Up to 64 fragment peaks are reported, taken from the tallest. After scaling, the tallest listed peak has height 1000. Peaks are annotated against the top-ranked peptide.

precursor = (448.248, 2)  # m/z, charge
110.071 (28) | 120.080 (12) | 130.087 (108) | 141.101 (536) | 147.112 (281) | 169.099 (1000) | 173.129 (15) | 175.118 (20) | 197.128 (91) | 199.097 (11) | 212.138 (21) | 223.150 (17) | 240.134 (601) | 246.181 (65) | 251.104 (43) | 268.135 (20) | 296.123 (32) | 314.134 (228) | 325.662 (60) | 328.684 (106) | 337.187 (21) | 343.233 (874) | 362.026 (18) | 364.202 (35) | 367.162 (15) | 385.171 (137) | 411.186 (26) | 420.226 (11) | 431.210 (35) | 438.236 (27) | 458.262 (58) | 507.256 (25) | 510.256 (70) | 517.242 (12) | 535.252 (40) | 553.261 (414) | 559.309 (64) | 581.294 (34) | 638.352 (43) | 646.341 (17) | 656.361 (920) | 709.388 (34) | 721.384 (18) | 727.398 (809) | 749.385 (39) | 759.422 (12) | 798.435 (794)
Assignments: {"130.087": "y1-NH3+", "141.101": "a2+", "147.112": "y1+", "169.099": "b2+", "197.128": "int PV", "212.138": "a3+", "240.134": "b3+", "246.181": "y2+", "296.123": "int PTD-H2O", "314.134": "int PTD", "328.684": "y6++", "337.187": "b4+", "343.233": "y3+", "364.202": "y7++", "385.171": "int APTD", "411.186": "int PTDP", "420.226": "b5-H2O+", "438.236": "b5+", "458.262": "y4+", "510.256": "int PTDPV", "535.252": "b6-H2O+", "553.261": "b6+", "559.309": "y5+", "638.352": "y6-H2O+", "656.361": "y6+", "709.388": "y7-H2O+", "721.384": "a8+", "727.398": "y7+", "749.385": "b8+", "798.435": "y8+"}
Leading candidate: PAAPTDPVK
Probability: 0.99
PTMs: none | Bond coverage: 8 of 8 | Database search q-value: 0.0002 | Precursor neutral mass: 894.481 Da

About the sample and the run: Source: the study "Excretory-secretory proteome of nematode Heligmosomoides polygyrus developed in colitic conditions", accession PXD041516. Sample species: Heligmosomoides polygyrus bakeri. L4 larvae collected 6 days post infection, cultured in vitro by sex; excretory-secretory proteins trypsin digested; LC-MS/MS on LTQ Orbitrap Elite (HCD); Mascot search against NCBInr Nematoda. Recorded for this sample: material: excretory-secretory products; time: L4 stage (6 days post infection). Digestion: trypsin. MS/MS acquired on LTQ Orbitrap Elite.